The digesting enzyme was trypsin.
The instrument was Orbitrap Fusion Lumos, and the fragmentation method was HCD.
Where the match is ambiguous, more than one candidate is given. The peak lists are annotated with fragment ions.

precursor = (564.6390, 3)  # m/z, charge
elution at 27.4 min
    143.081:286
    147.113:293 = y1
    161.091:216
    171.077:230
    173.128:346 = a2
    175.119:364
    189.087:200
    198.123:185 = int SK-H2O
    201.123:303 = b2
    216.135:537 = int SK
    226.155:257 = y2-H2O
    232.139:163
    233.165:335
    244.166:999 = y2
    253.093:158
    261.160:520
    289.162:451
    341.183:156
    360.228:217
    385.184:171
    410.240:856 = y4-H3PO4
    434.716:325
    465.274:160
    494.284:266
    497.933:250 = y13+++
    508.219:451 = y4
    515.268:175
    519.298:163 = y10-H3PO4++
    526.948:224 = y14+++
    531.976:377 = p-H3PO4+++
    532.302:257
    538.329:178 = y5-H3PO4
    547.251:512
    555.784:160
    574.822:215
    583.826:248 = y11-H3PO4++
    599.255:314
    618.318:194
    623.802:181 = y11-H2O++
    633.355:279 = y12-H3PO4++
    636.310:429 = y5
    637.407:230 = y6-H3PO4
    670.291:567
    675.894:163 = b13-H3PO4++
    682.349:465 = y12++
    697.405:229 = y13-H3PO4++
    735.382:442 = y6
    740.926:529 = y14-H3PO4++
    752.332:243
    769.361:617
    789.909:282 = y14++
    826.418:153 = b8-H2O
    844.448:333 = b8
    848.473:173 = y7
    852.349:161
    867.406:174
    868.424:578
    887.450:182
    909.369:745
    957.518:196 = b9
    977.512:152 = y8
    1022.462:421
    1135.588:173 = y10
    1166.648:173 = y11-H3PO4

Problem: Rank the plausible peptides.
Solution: ISKVEGTEIVKPS(ph)PK
How sure: very high
Further peaks fit a co-eluting peptide: FLVVAHDDGR, 2+, precursor 564.79. Ions: y1 at 175.119; y2 at 232.139; b2 at 261.160; b3 at 360.228; y5 at 599.255; y6 at 670.291; y7 at 769.361; y8 at 868.424